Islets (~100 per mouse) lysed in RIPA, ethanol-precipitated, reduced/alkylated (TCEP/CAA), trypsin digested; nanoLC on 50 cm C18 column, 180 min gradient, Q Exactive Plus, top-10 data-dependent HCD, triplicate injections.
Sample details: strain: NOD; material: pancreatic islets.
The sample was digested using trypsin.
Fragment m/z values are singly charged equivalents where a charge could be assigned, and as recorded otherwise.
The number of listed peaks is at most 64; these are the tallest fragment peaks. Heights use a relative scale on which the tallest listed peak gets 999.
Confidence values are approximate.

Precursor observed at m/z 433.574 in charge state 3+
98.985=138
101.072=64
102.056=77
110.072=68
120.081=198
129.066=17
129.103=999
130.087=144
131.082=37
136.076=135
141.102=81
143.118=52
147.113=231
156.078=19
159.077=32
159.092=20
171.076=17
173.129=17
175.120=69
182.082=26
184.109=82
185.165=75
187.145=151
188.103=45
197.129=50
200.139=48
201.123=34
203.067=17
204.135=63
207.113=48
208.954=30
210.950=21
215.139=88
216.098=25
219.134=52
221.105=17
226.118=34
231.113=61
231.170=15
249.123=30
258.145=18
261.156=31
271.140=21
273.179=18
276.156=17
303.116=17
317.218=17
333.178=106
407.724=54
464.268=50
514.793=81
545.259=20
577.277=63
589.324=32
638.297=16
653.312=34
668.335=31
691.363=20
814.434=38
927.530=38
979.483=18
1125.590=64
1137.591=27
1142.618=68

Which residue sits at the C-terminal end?
Residue: lysine (K).

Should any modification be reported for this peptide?
Yes. To report: carbamidomethylation on the N-terminus.

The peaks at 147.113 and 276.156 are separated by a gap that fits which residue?
Observed 129.043, residue mass 129.043, matched to glutamate (E).

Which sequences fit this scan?
[Carbamidomethyl]-VNTLIRPDGEK
Certainty: 90%
Could also be: none in contention

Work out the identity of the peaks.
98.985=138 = n/a
101.072=64 = n/a
102.056=77 = Imm-E
110.072=68 = n/a
120.081=198 = n/a
129.066=17 = n/a
129.103=999 = a(1)
130.087=144 = y(1)-NH3
131.082=37 = n/a
136.076=135 = n/a
141.102=81 = n/a
143.118=52 = n/a
147.113=231 = y(1)
156.078=19 = n/a
159.077=32 = n/a
159.092=20 = n/a
171.076=17 = n/a
173.129=17 = n/a
175.120=69 = n/a
182.082=26 = n/a
184.109=82 = n/a
185.165=75 = n/a
187.145=151 = internal TL-CO
188.103=45 = internal NT-CO
197.129=50 = internal TL-H2O
200.139=48 = n/a
201.123=34 = n/a
203.067=17 = n/a
204.135=63 = n/a
207.113=48 = n/a
208.954=30 = n/a
210.950=21 = n/a
215.139=88 = internal TL
216.098=25 = internal NT
219.134=52 = n/a
221.105=17 = n/a
226.118=34 = n/a
231.113=61 = n/a
231.170=15 = n/a
249.123=30 = n/a
258.145=18 = y(2)-H2O
261.156=31 = n/a
271.140=21 = b(2)
273.179=18 = n/a
276.156=17 = y(2)
303.116=17 = n/a
317.218=17 = n/a
333.178=106 = y(3)
407.724=54 = y(7)++
464.268=50 = y(8)++
514.793=81 = y(9)++
545.259=20 = y(5)
577.277=63 = n/a
589.324=32 = n/a
638.297=16 = n/a
653.312=34 = n/a
668.335=31 = n/a
691.363=20 = n/a
814.434=38 = n/a
927.530=38 = y(8)
979.483=18 = n/a
1125.590=64 = y(10)-NH3
1137.591=27 = n/a
1142.618=68 = y(10)

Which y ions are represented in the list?
y1, y2, y3, y5, y7, y8, y9 and y10.